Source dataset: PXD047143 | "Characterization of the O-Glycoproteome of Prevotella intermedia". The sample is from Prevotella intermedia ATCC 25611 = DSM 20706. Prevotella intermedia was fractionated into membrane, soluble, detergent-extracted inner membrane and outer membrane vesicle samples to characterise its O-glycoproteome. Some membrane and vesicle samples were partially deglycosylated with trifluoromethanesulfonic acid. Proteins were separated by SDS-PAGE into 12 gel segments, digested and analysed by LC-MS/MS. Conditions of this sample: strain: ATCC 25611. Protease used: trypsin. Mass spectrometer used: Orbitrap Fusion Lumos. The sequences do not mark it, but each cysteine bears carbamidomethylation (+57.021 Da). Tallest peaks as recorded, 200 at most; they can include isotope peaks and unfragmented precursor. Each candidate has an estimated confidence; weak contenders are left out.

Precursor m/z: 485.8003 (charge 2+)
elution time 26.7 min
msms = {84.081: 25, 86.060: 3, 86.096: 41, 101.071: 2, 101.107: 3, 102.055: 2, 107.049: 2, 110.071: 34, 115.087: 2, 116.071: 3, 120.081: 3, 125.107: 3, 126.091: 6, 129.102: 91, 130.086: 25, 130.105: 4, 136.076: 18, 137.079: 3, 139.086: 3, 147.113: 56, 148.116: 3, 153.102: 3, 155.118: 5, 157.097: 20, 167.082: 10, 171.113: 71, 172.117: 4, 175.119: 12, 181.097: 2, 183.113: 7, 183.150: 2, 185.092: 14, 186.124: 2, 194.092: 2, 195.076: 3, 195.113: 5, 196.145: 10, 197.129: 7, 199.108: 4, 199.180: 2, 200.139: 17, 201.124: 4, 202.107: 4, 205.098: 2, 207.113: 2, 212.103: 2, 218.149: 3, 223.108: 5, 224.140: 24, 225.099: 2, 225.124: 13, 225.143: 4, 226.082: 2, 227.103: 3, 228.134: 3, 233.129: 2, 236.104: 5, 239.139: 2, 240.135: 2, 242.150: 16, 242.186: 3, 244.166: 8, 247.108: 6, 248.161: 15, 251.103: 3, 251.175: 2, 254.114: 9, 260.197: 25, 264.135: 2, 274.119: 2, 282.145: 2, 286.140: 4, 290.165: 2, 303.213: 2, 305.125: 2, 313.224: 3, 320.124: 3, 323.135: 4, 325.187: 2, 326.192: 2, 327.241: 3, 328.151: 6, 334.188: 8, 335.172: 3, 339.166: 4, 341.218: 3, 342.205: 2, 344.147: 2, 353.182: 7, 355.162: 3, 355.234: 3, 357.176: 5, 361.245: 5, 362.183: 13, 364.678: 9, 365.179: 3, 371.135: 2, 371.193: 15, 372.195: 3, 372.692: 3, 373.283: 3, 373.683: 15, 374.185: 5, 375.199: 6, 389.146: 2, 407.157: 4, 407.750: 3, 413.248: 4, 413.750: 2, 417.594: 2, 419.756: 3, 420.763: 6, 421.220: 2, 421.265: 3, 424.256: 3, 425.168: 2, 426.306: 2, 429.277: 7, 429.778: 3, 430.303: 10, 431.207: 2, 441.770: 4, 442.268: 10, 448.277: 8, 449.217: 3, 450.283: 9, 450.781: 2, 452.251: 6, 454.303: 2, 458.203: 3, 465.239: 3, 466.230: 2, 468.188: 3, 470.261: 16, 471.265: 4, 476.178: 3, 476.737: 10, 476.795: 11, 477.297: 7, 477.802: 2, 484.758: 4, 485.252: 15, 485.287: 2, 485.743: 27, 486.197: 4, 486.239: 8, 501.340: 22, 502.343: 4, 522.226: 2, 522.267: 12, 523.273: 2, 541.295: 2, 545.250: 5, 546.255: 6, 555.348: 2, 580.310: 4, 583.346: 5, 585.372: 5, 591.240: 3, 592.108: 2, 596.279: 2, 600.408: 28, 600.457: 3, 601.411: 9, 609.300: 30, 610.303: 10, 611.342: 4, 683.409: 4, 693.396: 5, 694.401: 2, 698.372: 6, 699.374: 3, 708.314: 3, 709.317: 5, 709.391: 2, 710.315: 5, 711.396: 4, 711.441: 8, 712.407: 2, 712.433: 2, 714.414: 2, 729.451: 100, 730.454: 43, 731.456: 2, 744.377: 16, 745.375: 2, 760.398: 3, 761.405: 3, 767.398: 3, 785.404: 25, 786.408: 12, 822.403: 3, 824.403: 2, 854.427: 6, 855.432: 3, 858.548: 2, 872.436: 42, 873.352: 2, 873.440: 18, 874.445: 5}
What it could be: {"[Acetyl]-AKEVAGLIK": 0.99}
Mods: acetylation on the N-terminus
Formula: C44H79N11O13
Precursor mass error: +0.2 ppm
Bonds covered: 8 of 8
Species: Prevotella intermedia
Residues whose order the peaks leave open: none
Interpreted peaks: 84.081: imm(K-NH3), 86.060: a1, 86.096: imm(L/I), 101.107: imm(K), 102.055: imm(E), 129.102: y1-H2O, 130.086: y1-NH3, 130.105: y1-H2O isotope, 147.113: y1, 148.116: y1 isotope, 224.140: b2-H2O, 225.124: b2-NH3, 225.143: b2-H2O isotope, 228.134: int(VAG), 242.150: b2, 242.186: y2-H2O, 251.175: y5++, 260.197: y2, 341.218: int(VAGL), 353.182: b3-H2O, 355.234: int(AGLI), 357.176: int(EVAG), 371.193: b3, 372.195: b3 isotope, 373.283: y3, 420.763: y8-NH3++, 421.265: y8-NH3++ isotope, 429.277: y8++, 429.778: y8++ isotope, 430.303: y4, 442.268: a4, 452.251: b4-H2O, 470.261: b4, 471.265: b4 isotope, 476.795: p-H2O++, 477.297: p-H2O++ isotope, 477.802: p-H2O++ 2nd isotope, 501.340: y5, 502.343: y5 isotope, 541.295: b5, 580.310: b6-H2O, 600.408: y6, 601.411: y6 isotope, 693.396: b7-H2O, 694.401: b7-H2O isotope, 711.441: y7-H2O, 729.451: y7, 730.454: y7 isotope, 731.456: y7 2nd isotope